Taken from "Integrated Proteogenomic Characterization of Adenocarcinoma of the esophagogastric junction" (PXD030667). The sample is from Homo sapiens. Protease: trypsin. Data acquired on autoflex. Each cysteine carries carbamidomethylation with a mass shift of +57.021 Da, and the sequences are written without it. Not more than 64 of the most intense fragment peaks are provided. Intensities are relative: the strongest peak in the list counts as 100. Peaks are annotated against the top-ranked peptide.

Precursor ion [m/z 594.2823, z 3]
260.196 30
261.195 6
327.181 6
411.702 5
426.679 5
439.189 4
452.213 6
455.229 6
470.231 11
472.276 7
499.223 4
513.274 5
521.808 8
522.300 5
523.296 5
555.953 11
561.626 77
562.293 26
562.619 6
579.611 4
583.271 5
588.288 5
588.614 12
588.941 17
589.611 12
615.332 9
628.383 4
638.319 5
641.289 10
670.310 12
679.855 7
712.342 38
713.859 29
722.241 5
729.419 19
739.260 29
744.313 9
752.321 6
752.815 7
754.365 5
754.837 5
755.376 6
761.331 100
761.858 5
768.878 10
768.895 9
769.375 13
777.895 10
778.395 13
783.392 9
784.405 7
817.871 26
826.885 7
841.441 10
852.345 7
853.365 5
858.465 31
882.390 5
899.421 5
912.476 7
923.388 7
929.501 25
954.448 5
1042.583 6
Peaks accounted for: 761.331 -> b13^2 | 561.626 -> precursor-H3PO4^3 | 712.342 -> b13-H3PO4^2 | 858.465 -> y7 | 260.196 -> y2 | 713.859 -> y13-H3PO4^2 | 739.260 -> b6 | 817.871 -> b14^2 | 929.501 -> y8 | 729.419 -> y6 | 769.375 -> b14-H3PO4^2 M+1 | 778.395 -> y14-H3PO4^2 M+1 | 588.614 -> precursor-NH3^3 | 470.231 -> int TRPD | 777.895 -> y14-H3PO4^2 | 641.289 -> b6-H3PO4 | 768.878 -> b14-H3PO4^2 | 841.441 -> y7-NH3 | 912.476 -> y8-NH3 | 826.885 -> y14^2 | 472.276 -> y4 | 923.388 -> b8 | 752.815 -> b13-NH3^2 | 852.345 -> b7 | 455.229 -> b4-H3PO4 | 752.321 -> b13-H2O^2 | 1042.583 -> y9 | 722.241 -> b6-NH3 | 588.288 -> precursor-H2O^3 | 754.365 -> b7-H3PO4 | 954.448 -> b9-H3PO4 | 426.679 -> b7^2 | 628.383 -> y5
Possible identities:
1) KQS[+79.9663]EADLAETRPDLK (99%)
Modified residues: phosphorylation on S3
Chemical formula: C71H122N21O30P
Theoretical neutral mass: 1779.8404 Da
Intensity explained: 71%
Bonds covered: 9 of 14
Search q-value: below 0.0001
Protein: Layilin (LAYN, Q6UX15)
Species: Homo sapiens